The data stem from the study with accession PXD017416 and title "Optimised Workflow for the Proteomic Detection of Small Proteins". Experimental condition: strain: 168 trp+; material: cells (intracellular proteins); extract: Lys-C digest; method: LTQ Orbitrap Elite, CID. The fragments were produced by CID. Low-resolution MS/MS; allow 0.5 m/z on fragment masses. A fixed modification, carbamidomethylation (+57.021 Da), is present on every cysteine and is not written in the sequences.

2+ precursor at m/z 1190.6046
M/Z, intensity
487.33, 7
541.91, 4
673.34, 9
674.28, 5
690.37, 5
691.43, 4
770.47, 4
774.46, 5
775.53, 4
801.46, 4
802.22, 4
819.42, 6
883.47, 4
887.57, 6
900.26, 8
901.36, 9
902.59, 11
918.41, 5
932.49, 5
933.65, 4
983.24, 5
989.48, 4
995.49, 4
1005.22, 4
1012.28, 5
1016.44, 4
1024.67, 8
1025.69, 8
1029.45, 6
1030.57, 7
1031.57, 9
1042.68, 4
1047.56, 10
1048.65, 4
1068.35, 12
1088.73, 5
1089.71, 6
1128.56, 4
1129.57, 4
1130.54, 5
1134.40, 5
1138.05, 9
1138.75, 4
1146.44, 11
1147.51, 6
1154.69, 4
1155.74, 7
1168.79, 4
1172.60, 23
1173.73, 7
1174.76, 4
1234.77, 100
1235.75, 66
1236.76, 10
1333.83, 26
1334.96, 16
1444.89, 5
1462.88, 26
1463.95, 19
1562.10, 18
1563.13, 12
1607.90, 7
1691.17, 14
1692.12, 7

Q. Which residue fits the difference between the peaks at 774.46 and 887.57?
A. It works out to 113.11, which fits leucine or isoleucine (L/I) (residue mass 113.08).

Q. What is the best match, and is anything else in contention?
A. NMSEDIEVEVPIHLTGEAIGVK - very strong

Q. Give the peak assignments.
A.
487.33,y5
673.34,y7 or b6-NH3
690.37,b6
774.46,y8
801.46,b7-H2O
802.22,b7-NH3
819.42,b7
887.57,y9
900.26,b8-H2O
901.36,b8-NH3
902.59,y17^2
918.41,b8
1024.67,y10
1029.45,b9-H2O
1030.57,b9-NH3
1047.56,b9
1048.65,b9 isotope
1068.35,y20^2 or b20^2
1128.56,b10-H2O
1146.44,b10
1147.51,b10 isotope
1234.77,y12
1235.75,y12 isotope
1333.83,y13
1334.96,y13 isotope
1444.89,y14-H2O
1462.88,y14
1463.95,y14 isotope
1562.10,y15
1563.13,y15 isotope
1691.17,y16
1692.12,y16 isotope

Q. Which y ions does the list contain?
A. y5, y8, y9, y10, y12, y13, y14, y15, y16 and y17.

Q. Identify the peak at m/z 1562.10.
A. Identity of m/z 1562.10: y15 - the last 15 residues (VEVPIHLTGEAIGVK), charge 1+.

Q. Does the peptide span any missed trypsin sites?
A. Missed cleavages: none.